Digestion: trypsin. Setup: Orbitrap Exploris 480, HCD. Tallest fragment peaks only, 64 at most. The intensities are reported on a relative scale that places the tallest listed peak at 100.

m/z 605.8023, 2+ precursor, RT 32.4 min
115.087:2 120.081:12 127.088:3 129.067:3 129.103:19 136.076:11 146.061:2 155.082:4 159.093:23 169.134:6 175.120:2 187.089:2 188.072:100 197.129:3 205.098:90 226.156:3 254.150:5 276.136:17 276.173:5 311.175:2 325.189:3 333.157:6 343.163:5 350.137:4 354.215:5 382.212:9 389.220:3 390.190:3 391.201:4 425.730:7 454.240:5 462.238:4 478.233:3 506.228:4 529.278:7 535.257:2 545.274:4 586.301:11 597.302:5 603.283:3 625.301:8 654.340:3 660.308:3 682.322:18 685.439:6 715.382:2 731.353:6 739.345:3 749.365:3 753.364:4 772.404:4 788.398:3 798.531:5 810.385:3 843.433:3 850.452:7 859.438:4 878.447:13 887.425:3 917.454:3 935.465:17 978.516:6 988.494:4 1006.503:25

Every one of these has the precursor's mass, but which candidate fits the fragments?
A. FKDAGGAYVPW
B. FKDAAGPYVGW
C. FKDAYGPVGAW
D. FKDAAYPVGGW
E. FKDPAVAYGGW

C
Counting the matched b and y ions gives 7 for A, 6 for B, 15 for C, 6 for D and 4 for E.

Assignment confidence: 98%
Identified fragments: 120.081 [imm(F)]; 127.088 [GP-CO internal]; 129.067 [GA internal]; 136.076 [imm(Y)]; 155.082 [GP internal]; 159.093 [imm(W)]; 169.134 [PV-CO internal]; 187.089 [y1-H2O]; 197.129 [PV internal]; 205.098 [y1]; 254.150 [GPV internal]; 276.136 [y2]; 276.173 [b2]; 311.175 [GPVG internal]; 325.189 [PVGA internal]; 333.157 [y3]; 350.137 [DAY internal]; 390.190 [b7²⁺]; 391.201 [b3]; 462.238 [b4]; 478.233 [KDAY internal]; 529.278 [y5]; 586.301 [y6]; 597.302 [a5]; 625.301 [b5]; 682.322 [b6]; 749.365 [y7]; 850.452 [a8]; 878.447 [b8]; 917.454 [b9-H2O]; 935.465 [b9]; 978.516 [a10]; 988.494 [b10-H2O]; 1006.503 [b10]